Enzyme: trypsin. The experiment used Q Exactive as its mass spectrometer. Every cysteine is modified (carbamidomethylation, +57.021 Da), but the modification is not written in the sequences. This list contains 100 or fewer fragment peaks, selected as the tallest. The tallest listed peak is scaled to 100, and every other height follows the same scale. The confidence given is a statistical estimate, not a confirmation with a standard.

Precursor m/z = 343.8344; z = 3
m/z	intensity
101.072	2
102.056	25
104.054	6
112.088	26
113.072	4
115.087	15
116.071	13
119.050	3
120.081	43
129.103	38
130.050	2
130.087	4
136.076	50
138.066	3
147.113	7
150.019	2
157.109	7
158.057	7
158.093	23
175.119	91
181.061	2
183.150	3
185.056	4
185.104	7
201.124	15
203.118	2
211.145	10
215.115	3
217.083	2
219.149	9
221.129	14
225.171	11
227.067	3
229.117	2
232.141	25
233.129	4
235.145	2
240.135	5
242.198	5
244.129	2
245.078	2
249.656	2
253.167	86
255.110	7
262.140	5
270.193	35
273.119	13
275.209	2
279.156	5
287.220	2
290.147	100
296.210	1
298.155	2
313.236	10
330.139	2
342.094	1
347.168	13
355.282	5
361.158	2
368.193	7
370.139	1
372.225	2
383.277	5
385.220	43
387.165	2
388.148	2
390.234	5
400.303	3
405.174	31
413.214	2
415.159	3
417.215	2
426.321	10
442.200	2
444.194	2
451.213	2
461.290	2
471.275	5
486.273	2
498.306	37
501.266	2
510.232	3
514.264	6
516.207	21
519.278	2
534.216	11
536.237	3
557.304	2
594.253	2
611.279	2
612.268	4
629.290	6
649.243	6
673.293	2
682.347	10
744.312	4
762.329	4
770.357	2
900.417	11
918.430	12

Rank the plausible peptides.
MKPYYDGR
Certainty: 0.99
Alternative assignments: none

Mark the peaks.
104.05 is imm. M | 112.09 is imm. R-NH3 | 136.08 is imm. Y | 157.11 is y1-H2O | 158.09 is y1-NH3 | 175.12 is y1 | 215.12 is y2-NH3 | 232.14 is y2 | 330.14 is y3-NH3 | 347.17 is y3 | 510.23 is y4 | 673.29 is y5
Apparently also in the isolation window: IRIDEDDR/3 at m/z 344.51, with 270.19 is b2 | 290.15 is y2 | 383.28 is b3 | 405.17 is y3 | 498.31 is b4 | 534.22 is y4 | 649.24 is y5 | 762.33 is y6 | 918.43 is y7